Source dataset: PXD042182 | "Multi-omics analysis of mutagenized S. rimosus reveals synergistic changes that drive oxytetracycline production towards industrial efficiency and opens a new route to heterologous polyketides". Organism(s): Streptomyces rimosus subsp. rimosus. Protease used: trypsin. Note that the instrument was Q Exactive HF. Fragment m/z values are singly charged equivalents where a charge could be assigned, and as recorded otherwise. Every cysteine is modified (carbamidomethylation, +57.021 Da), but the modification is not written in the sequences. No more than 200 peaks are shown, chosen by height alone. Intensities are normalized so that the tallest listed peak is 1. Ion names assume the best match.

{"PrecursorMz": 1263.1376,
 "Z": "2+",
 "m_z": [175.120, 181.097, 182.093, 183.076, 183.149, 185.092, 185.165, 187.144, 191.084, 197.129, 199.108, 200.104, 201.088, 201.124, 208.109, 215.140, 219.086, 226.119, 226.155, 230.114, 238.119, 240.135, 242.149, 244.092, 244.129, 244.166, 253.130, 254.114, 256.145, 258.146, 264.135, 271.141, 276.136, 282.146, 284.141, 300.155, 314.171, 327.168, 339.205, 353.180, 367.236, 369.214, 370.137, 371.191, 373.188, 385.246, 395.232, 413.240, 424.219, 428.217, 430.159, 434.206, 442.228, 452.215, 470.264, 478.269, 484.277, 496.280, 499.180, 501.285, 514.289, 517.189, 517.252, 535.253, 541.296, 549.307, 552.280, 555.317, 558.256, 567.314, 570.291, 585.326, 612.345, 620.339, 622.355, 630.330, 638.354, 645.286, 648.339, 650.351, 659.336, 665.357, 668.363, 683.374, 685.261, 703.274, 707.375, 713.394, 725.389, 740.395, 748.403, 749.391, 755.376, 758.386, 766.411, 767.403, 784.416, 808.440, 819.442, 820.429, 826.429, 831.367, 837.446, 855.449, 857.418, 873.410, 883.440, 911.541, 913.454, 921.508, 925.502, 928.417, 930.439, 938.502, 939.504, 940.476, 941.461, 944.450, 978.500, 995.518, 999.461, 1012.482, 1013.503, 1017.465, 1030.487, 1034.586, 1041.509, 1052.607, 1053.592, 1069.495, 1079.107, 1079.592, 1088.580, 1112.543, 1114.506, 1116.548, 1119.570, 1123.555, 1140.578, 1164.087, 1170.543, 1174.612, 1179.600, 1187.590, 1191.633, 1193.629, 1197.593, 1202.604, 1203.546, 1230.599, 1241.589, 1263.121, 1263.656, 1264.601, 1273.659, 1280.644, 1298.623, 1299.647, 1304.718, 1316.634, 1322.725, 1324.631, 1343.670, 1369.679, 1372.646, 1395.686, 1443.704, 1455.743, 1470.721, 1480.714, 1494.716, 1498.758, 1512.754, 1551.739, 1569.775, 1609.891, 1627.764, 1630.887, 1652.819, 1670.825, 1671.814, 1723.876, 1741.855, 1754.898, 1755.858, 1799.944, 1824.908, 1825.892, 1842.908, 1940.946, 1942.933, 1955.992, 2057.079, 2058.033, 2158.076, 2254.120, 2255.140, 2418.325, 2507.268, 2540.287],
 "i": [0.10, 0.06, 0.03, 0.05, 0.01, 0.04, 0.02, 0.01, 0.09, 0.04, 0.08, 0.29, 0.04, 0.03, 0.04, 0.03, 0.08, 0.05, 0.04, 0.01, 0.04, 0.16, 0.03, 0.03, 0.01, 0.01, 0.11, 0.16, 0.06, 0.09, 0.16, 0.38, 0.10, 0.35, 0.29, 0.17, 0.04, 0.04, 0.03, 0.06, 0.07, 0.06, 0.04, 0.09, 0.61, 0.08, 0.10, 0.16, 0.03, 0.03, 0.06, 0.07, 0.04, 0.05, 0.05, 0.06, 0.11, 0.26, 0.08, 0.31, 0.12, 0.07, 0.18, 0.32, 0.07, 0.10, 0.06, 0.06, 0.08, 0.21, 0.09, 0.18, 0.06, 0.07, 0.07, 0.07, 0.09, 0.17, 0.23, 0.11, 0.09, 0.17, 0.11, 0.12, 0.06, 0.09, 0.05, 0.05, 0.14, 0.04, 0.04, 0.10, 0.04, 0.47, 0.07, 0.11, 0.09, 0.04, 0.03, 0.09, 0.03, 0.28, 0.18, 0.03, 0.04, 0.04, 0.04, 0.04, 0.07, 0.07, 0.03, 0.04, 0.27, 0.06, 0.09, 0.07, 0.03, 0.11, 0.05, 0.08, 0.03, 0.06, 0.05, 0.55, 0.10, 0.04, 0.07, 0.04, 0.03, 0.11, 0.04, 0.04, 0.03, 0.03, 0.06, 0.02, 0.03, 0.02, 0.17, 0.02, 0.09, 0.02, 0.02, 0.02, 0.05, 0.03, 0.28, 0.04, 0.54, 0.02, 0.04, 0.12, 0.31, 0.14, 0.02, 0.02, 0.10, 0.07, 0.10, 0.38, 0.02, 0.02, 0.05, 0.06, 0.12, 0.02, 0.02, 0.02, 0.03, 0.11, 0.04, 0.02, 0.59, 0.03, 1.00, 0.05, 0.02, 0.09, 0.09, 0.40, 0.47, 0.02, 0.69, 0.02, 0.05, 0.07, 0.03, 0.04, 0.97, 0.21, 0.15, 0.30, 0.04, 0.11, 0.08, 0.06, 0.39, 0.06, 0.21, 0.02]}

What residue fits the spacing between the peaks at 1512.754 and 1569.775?
The residue mass of glycine (G) is 57.021, which matches the gap of 57.021.

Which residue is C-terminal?
That is alanine (A).

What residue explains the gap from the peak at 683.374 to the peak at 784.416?
Observed difference: 101.042. Matching residue: threonine (T). Residue mass: 101.048.

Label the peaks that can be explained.
181.097	PT-H2O internal
182.093	b2-H2O+
183.076	b2-NH3+
187.144	TL-CO internal
197.129	PV internal
199.108	PT internal
200.104	b2+
201.088	AE internal
215.140	TL internal
226.155	KP internal
230.114	ATG internal
240.135	AAP internal
244.092	DGA internal
253.130	b3-H2O+
254.114	b3-NH3+
256.145	PW-CO internal
258.146	EK internal
271.141	b3+
276.136	y2+
282.146	PTT-H2O internal
284.141	PW internal
300.155	PTT internal
327.168	ATGP internal
367.236	GPVL internal
371.191	APTT internal
373.188	y3+
413.240	PTTL internal
452.215	b5-NH3+
501.285	y4+
514.289	PTTLT internal
552.280	b6-H2O+
570.291	b6+
585.326	PTTLTA internal
630.330	y5+
665.357	b7-H2O+
683.374	b7+
758.386	y7+
766.411	b8-H2O+
767.403	b8-NH3+
784.416	b8+
837.446	b9-H2O+
873.410	y8+
930.439	y9+
938.502	b10-H2O+
978.500	y19++
995.518	b11-H2O+
999.461	y10-H2O+
1017.465	y10+
1119.570	y22-NH3++
1191.633	b13-H2O+
1203.546	y11+
1298.623	y12-H2O+
1304.718	b14-H2O+
1316.634	y12+
1322.725	b14+
1512.754	y14+
1569.775	y15+
1652.819	y16-H2O+
1670.825	y16+
1741.855	y17+
1824.908	b19+
1842.908	y18+
1955.992	y19+
2158.076	y21+
2255.140	y22+

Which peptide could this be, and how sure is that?
#1 QAAPTTLTATGPVLWSGDGAEKPWA - secure, 99%

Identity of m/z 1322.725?
The ion at m/z 1322.725 is b14+, corresponding to the first 14 residues (QAAPTTLTATGPVL), charge 1+.

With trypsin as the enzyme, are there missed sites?
Missed sites: 0.

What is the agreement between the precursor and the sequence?
The error is +0.3 ppm relative to the theoretical m/z of 1263.1372.

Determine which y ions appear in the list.
y2, y3, y4, y5, y7, y8, y9, y10, y11, y12, y14, y15, y16, y17, y18, y19, y21 and y22.